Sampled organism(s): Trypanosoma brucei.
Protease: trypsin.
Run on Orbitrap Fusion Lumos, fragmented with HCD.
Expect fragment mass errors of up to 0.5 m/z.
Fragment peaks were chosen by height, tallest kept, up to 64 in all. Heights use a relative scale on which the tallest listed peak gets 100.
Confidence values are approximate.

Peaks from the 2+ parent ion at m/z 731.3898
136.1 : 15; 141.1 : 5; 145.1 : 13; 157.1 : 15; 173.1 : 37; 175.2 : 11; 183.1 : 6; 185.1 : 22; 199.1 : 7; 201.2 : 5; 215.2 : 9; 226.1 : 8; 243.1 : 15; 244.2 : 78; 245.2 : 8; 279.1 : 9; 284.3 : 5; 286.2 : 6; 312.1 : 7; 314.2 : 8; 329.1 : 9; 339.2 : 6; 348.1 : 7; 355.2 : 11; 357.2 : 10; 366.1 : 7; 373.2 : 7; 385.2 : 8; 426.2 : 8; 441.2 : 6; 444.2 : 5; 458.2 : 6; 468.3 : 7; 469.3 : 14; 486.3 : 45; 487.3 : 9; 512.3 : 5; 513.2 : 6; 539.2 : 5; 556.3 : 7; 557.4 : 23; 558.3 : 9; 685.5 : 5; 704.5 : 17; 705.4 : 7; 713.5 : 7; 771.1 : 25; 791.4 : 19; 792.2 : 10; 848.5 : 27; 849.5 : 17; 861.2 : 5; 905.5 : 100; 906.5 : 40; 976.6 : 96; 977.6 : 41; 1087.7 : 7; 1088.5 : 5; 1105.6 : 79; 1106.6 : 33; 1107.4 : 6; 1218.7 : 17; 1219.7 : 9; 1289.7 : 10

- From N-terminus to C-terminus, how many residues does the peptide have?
  The peptide is 15 residues long.

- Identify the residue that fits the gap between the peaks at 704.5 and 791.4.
  Gap 86.9: serine (S), residue mass 87.0.

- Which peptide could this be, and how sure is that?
  TAALEAGGSFAPLTR
Conf.: very high, 99%
Competing matches: none

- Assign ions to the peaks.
  y9	905.5
y10	976.6
y11	1105.6
b3	244.2
y4 or b5	486.3
y10 M+1	977.6
y9 M+1	906.5
b2	173.1
y11 M+1	1106.6
y8	848.5
y5 or b6	557.4
y7	791.4
y8 M+1	849.5
y12	1218.7
y6	704.5
y1-H2O	157.1
y4-NH3 or b5-NH3	469.3
a2	145.1
y1	175.2
b4	357.2
y13	1289.7
y12 M+1	1219.7
b3-H2O	226.1
y11-H2O	1087.7
y6 M+1	705.4
b4-H2O	339.2
a5	458.2

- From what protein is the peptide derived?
  Kinetoplast-associated protein, putative (Tb08.10K10.440, Q57YV4), residues 154 to 168.

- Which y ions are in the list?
  y1, y6, y7, y8, y9, y10, y11, y12 and y13.